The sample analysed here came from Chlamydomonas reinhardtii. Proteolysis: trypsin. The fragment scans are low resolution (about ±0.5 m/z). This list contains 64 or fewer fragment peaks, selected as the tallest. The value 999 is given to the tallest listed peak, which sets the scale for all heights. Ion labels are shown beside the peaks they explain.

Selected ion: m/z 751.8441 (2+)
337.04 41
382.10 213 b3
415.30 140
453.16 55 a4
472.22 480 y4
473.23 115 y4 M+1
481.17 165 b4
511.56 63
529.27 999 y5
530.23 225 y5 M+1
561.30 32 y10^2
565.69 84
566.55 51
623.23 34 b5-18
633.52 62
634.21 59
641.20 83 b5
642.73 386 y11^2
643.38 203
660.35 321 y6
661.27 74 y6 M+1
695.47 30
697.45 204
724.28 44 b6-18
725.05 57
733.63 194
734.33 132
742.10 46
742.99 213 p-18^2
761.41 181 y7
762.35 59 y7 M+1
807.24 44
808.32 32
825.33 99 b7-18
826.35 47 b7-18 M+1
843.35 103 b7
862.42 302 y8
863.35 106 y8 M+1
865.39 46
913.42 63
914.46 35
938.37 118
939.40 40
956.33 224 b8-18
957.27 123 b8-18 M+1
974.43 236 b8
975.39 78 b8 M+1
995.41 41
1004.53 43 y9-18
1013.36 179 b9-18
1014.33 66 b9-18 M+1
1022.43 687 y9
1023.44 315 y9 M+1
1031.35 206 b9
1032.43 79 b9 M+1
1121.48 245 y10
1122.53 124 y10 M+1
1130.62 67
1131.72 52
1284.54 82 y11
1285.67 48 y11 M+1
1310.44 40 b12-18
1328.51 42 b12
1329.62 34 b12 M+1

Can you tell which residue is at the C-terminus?
That is arginine (R).

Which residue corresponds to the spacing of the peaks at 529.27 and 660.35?
That is a gap of 131.08, so it matches methionine (M) (residue mass 131.04).

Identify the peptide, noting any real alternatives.
SMYVC(+57.02)TTMGPSLR
Confidence in the match: 99%

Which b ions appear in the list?
b3, b4, b5, b7, b8, b9 and b12.

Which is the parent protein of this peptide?
Ribosomal protein (CHLRE_02g088900v5, A8I8Z4), residues 271 to 283.